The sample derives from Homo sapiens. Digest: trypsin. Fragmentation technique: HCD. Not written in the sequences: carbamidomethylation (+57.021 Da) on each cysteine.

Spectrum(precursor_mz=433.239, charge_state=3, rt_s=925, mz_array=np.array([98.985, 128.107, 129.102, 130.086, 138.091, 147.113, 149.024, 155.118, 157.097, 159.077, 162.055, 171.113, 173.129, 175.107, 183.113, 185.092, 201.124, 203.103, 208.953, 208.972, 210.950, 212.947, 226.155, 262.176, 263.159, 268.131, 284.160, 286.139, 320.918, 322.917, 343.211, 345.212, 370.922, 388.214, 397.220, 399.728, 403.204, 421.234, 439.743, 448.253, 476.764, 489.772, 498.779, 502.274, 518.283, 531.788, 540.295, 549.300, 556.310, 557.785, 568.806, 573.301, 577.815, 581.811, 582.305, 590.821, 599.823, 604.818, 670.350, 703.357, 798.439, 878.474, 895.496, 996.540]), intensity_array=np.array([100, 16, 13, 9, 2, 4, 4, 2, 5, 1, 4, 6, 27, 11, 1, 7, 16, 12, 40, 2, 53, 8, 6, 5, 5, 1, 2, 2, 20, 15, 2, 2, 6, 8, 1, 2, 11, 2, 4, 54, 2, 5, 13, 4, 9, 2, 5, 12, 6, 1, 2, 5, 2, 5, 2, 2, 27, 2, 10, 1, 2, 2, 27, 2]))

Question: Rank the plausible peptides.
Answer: VTTTPKNGPGPTK, 99%

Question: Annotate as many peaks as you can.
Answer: y1 147.113; y3 345.212; y6 556.310; y7 670.350; y8 798.439; y8²⁺ 399.728; y9 895.496; y9²⁺ 448.253; y10 996.540; y10²⁺ 498.779; y11²⁺ 549.300; y12²⁺ 599.823; b2 201.124; y1-H2O 129.102; y1-NH3 130.086; y10-H2O²⁺ 489.772; y11-H2O²⁺ 540.295; y12-H2O²⁺ 590.821; b2-H2O 183.113; b3-H2O 284.160; b9-H2O 878.474; b9-H2O²⁺ 439.743; a2 173.129; internal PKNG 397.220

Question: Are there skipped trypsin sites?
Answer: Number missed: 1, directly after K6.

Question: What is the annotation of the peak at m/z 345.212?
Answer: mz=345.212; ion=y3; description=the last 3 residues (PTK), charge 1+